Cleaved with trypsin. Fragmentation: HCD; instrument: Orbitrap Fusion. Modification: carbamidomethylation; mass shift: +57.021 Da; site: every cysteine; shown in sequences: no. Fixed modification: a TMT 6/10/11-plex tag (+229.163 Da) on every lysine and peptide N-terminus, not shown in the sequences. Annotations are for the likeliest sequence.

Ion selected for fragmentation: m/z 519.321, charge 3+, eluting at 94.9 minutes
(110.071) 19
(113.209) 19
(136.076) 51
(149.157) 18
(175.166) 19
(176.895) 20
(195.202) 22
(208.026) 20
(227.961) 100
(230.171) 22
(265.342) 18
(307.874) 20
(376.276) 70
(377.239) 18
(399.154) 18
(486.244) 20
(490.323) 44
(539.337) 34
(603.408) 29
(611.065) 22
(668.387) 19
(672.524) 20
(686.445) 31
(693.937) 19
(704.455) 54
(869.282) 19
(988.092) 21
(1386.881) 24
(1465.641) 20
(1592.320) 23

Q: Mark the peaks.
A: 136.08 = imm(Y), 230.17 = whole tag, 376.28 = y1, 377.24 = b1, 490.32 = b2, 539.34 = y2, 603.41 = b3, 668.39 = y3, 686.45 = b4-18, 704.46 = b4

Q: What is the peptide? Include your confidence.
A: {"FLLTLAEYK": "99%"}